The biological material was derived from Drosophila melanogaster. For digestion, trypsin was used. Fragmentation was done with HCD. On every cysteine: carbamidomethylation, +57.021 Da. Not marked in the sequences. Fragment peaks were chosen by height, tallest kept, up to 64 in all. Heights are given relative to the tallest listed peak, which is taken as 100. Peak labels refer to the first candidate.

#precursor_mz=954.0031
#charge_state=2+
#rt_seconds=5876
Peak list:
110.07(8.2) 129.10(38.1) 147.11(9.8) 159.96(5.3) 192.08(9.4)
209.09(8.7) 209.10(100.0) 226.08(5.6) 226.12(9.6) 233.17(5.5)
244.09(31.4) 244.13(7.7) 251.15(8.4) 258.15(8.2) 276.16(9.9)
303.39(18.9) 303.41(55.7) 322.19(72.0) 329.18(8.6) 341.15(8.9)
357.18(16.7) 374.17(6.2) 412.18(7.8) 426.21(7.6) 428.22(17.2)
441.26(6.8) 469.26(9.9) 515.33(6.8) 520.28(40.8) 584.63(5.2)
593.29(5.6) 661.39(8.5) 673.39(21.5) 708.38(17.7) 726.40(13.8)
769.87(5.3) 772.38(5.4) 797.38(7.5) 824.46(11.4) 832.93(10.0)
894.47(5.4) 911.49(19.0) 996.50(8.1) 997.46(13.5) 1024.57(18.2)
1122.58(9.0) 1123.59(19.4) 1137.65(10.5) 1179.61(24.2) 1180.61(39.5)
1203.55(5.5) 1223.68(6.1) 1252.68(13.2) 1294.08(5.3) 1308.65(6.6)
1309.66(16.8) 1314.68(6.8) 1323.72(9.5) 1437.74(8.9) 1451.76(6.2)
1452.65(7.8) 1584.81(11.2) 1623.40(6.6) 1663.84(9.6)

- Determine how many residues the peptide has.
  Peptide length = 18 residues.

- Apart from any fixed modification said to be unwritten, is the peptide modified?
  No.

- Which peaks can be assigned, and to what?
  129.10 [y1-H2O]; 147.11 [y1]; 226.12 [b2-H2O]; 244.13 [b2]; 661.39 [y7]; 726.40 [y14++]; 772.38 [b15-NH3++]; 824.46 [y8]; 894.47 [y9-NH3]; 911.49 [y9]; 996.50 [b9]; 1024.57 [y10]; 1137.65 [y11]; 1252.68 [y12]; 1323.72 [y13]; 1451.76 [y14]; 1663.84 [y16]

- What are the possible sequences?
  1. DKPDQADLLSYGGVTTVK 0.90

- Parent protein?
  RE39339p (Pdpr, Q8MQN6), residues 911 to 928.

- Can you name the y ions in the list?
  y1, y7, y8, y9, y10, y11, y12, y13, y14 and y16.

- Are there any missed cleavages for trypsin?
  No site was missed.